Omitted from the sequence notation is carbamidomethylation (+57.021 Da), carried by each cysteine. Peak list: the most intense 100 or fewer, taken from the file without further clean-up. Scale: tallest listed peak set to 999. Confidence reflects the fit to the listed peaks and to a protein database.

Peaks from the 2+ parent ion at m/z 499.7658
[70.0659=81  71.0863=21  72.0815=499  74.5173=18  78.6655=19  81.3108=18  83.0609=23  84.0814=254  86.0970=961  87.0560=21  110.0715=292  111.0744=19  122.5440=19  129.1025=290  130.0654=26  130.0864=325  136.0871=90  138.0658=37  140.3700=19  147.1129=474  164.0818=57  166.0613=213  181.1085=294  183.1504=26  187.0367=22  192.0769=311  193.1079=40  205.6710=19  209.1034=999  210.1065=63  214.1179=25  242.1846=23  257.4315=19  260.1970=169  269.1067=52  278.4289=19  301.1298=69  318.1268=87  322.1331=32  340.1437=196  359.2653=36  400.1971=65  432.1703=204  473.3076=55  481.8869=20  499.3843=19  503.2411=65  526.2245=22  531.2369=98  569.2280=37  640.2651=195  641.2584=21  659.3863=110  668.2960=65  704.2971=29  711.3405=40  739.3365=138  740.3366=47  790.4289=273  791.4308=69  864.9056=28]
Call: AHMWNVIK
Confidence: firm
Modified residues: none
Intensity explained: 83%
Source protein: Uncharacterized protein (LtaPh_3634500, A0A640KUI5)
Location: 163-170
Species: Leishmania tarentolae
Fragment assignments: [(72.0815, "Imm-V"), (84.0814, "Imm-K-NH3"), (86.0970, "Imm-L/I"), (87.0560, "Imm-N"), (110.0715, "Imm-H"), (111.0744, "Imm-H iso1"), (129.1025, "y1-H2O"), (130.0864, "y1-NH3"), (147.1129, "y1"), (181.1085, "a2"), (209.1034, "b2"), (210.1065, "b2 iso1"), (214.1179, "internal-NV"), (242.1846, "y2-H2O"), (260.1970, "y2"), (269.1067, "internal-HM"), (301.1298, "internal-WN"), (318.1268, "internal-MW"), (322.1331, "b3-H2O"), (340.1437, "b3"), (359.2653, "y3"), (400.1971, "internal-WNV"), (432.1703, "internal-MWN"), (473.3076, "y4"), (526.2245, "b4"), (531.2369, "internal-MWNV"), (569.2280, "internal-HMWN"), (640.2651, "b5"), (659.3863, "y5"), (711.3405, "a6"), (739.3365, "b6"), (740.3366, "b6 iso1"), (790.4289, "y6"), (791.4308, "y6 iso1")]

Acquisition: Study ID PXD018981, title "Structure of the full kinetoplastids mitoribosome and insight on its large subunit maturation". The study covers Leishmania tarentolae and Trypanosoma cruzi cruzi. Cleaved with trypsin. Data were collected on Q Exactive.